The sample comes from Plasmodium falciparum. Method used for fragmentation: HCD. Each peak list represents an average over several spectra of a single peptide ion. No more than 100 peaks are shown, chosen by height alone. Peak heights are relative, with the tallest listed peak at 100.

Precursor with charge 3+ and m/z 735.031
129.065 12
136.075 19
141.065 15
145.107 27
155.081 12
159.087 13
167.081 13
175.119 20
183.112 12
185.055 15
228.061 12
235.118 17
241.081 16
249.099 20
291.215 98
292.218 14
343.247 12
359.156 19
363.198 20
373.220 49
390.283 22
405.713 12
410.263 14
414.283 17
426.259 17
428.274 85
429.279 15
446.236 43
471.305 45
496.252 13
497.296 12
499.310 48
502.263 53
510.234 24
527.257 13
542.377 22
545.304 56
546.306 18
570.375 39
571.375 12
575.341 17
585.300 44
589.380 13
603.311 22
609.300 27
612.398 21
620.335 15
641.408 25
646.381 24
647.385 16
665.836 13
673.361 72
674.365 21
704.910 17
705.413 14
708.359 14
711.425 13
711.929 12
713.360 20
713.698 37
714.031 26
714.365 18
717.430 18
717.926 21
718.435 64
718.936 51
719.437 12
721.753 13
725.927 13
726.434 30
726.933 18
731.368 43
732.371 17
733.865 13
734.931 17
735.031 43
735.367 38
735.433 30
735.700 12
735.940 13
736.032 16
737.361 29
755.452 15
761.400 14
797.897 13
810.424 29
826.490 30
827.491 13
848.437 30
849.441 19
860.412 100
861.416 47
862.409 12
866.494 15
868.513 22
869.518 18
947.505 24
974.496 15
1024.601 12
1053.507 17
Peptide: [iTRAQ4plex]-LDETQELINEHQVM[Oxidation]STR
Confidence: confident, 99%
Other contenders: none
Molecular formula: C88[13C]3H151N26[15N]O34S
Explained intensity: 42%
Bonds covered: 10 of 16
Order taken from the database: L1-D2, L7-H11, S15-T16
Annotation:
- b6, 860.412
- y6-CH4SO, 673.361
- y5-CH4SO, 545.304
- b3, 502.263
- b2, 373.220
- b6 isotope, 861.416
- b4-H2O, 585.300
- y4-CH4SO, 446.236
- precursor+++, 735.031
- b5, 731.368
- precursor+++ isotope, 735.367
- precursor-CH4SO+++, 713.698
- y6, 737.361
- y7-CH4SO, 810.424
- y5, 609.300
- whole tag, 145.107
- precursor-CH4SO+++ isotope, 714.031
- y4, 510.234
- b4, 603.311
- y6-CH4SO isotope, 674.365
- b5-H2O, 713.360
- y1, 175.119
- y3, 363.198
- internal ETQ, 359.156
- y5-CH4SO isotope, 546.306
- precursor-CH4SO+++ 2nd isotope, 714.365
- y9-CH4SO, 1053.507
- b5 isotope, 732.371
- precursor+++ 3rd isotope, 736.032
- b12++, 797.897
- precursor+++ 2nd isotope, 735.700
- b6 2nd isotope, 862.409